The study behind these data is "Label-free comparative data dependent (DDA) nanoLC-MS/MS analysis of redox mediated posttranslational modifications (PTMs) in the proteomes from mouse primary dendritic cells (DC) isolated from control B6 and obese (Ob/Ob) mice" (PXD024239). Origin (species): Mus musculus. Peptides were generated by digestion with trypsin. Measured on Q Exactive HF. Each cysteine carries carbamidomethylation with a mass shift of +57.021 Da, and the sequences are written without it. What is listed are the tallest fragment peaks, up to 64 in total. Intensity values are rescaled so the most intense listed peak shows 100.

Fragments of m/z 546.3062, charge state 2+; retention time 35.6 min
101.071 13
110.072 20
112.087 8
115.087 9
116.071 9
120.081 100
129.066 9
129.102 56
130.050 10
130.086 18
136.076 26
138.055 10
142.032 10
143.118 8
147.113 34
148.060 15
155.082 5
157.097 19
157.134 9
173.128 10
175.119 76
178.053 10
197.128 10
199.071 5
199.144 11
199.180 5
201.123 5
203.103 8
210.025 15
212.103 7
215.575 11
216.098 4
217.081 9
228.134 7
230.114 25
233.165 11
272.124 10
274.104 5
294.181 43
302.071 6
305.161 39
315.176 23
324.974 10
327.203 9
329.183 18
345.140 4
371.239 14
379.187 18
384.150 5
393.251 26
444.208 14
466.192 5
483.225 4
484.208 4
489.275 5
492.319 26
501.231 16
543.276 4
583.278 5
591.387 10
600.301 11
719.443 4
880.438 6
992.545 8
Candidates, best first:
#1 VGDTQVVVFK, probability 99%
Molecular formula: C50H82N12O15; Monoisotopic mass: 1090.6023 Da; Mass error: -4.0 ppm; Bonds covered: 9 of 9; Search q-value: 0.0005; Observed mass: 1090.598 Da; Residues the ladder does not order: none
Matched peaks:
imm(Q)	101.071
imm(F)	120.081
a2	129.102
y1-NH3	130.086
y1	147.113
b2	157.097
internal DT-H2O	199.071
internal VV	199.144
internal TQ-H2O	212.103
internal DT	217.081
internal QV	228.134
internal TQ	230.114
b3	272.124
internal GDT	274.104
y2	294.181
internal QVV	327.203
internal TQV	329.183
internal DTQ	345.140
y3	393.251
internal DTQV	444.208
b5-H2O	483.225
b5-NH3	484.208
y4	492.319
b5	501.231
b6-NH3	583.278
y5	591.387
b6	600.301
y6	719.443
y9	992.545